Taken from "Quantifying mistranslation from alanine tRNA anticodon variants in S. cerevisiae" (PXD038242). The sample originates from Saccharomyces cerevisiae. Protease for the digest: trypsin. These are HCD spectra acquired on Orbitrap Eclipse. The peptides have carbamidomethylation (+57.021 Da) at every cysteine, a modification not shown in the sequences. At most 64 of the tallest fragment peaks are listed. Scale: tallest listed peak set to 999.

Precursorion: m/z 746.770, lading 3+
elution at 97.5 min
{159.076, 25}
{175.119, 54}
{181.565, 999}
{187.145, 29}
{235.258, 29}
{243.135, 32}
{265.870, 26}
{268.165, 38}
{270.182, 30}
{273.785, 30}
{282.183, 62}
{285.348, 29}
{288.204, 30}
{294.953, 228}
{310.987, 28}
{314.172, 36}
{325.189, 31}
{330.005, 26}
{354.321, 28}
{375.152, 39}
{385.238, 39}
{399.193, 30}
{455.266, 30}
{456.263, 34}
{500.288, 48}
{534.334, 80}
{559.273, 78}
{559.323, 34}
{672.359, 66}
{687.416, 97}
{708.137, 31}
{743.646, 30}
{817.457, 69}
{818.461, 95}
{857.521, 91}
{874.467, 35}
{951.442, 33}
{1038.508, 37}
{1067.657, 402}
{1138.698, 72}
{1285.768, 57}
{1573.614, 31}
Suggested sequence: SSAEIAIPALFAPLK[+42.0106]SGK[+42.0106]VVR
ID confidence: 40%
Fragment assignments: y1 at 175.119, y6 at 687.416, y7 at 857.521, y9 at 1067.657, y9++ at 534.334, y10 at 1138.698, y11 at 1285.768, b4 at 375.152, b6 at 559.273, b7 at 672.359, internal-AIP at 282.183, internal-AEI at 314.172, internal-PALFA at 500.288